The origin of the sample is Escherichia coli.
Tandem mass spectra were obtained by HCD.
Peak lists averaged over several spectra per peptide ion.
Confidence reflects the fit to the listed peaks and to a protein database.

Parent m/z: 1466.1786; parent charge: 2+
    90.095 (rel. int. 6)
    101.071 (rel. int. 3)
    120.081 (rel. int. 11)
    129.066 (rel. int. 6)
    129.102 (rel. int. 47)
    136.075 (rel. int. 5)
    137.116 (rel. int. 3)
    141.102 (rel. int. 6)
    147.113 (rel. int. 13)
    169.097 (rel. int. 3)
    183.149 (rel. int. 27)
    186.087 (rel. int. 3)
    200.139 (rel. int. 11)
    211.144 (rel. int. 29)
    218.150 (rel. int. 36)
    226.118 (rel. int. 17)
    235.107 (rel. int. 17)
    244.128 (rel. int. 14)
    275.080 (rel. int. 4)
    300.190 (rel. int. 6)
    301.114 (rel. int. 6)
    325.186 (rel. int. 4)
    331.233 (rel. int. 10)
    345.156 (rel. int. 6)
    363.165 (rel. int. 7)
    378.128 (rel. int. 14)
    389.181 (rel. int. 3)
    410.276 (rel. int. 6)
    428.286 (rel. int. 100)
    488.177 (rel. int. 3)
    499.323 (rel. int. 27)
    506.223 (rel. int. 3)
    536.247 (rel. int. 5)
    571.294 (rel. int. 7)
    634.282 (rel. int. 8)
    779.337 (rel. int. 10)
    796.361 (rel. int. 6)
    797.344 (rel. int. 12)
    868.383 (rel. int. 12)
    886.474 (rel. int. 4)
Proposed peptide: GAN(+0.98)FDKYAGQDIVSN(+0.98)ASCTTNC(+57.02)LAPLAK
Reliability: 80%
Competing matches: GAN(+0.98)FDKYAGQDIVSNASCTTN(+0.98)C(+57.02)LAPLAK, 10%
The doubt is over which residue is modified.
Organism: Escherichia coli
Explained peaks for the first candidate: y1 147.113; y2 218.150; y3 331.233; y4 428.286; y5 499.323; y8 886.474; b2 129.066; b6 634.282; b7 797.344; b8 868.383; y1-H2O 129.102; y2-H2O 200.139; y4-H2O 410.276; b5-H2O 488.177; b7-H2O 779.337; a2 101.071; internal-AP-CO 141.102; internal-AP 169.097; internal-PL-CO 183.149; internal-GQ 186.087; internal-PL 211.144; internal-YA 235.107; internal-DK 244.128; internal-NC(+57.02) 275.080; internal-IVS 300.190; internal-GQD 301.114; internal-C(+57.02)LA 345.156; internal-N(+0.98)FD 378.128; internal-N(+0.98)FDK 506.223; immonium F 120.081; immonium Y 136.075